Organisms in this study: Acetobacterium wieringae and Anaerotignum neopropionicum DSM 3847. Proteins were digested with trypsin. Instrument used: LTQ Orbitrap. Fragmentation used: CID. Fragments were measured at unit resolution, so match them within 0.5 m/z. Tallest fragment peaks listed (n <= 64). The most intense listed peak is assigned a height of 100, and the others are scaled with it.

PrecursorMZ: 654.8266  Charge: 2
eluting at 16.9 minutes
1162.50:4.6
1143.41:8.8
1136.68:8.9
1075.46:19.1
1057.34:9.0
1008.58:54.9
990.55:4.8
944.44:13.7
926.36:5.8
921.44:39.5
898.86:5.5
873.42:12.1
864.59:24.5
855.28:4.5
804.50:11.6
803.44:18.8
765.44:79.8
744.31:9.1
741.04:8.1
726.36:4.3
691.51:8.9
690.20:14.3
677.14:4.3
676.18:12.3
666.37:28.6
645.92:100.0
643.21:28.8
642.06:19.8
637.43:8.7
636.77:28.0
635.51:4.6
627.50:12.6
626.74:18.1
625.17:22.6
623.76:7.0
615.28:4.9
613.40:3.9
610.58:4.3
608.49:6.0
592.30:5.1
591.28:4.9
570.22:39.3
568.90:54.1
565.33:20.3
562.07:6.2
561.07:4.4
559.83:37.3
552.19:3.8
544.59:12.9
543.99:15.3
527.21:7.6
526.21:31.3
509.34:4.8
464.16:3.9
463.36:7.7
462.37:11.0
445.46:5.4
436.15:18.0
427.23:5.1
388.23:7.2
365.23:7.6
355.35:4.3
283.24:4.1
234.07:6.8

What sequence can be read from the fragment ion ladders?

The precursor has m/z 654.8266 and charge 2+, which gives a neutral mass of 1307.639 Da.

The y ions, taken from the C-terminus, build up from water plus a proton (19.018):
y2 234.07: +215.05 = possibly K/Q + S, or N + T (order not shown)
y3 365.23: +131.16 = M
y4 436.15: +70.92 = A
y5 565.33: +129.18 = E
y6 666.37: +101.04 = T
y7 765.44: +99.07 = V
y8 864.59: +99.15 = V
y9 921.44: +56.85 = G
y10 1008.58: +87.14 = S
y11 1136.68: +128.10 = K/Q
Last y -> MH+ (whole peptide): 171.97 = possibly A + T, or D + G (order not shown)

b ions in order from the N-terminus, measured from a proton (1.007):
b(n) 388.23: +387.22 = residues left unassigned
b(n) 643.21: +254.98 = possibly R + V (order not shown)
b(n) 744.31: +101.10 = T
b(n) 873.42: +129.11 = E
b(n) 944.44: +71.02 = A
b(n) 1075.46: +131.02 = M
b(n) 1162.50: +87.04 = S
Taking water and the last b ion from MH+ leaves 128.14 = K/Q

Combined: {171.97}(K/Q)SGVVTEAMS(K/Q). These steps give only the mass of each gap.

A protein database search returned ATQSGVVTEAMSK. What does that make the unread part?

171.97 = AT (calculated 172.085)
Its calculated mass is 1307.639 Da, and the precursor gives 1307.639.

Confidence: 0.99
Fragment annotation: 234.07 is y2; 283.24 is b3-H2O; 365.23 is y3; 388.23 is b4; 427.23 is b5-H2O; 436.15 is y4; 526.21 is b6-H2O; 559.83 is y11-H2O++; 565.33 is y5; 568.90 is y11++; 615.28 is a7; 643.21 is b7; 645.92 is prec-H2O++; 666.37 is y6; 726.36 is b8-H2O; 744.31 is b8; 765.44 is y7; 864.59 is y8; 873.42 is b9; 921.44 is y9; 926.36 is b10-H2O; 944.44 is b10; 990.55 is y10-H2O; 1008.58 is y10; 1075.46 is b11; 1136.68 is y11; 1162.50 is b12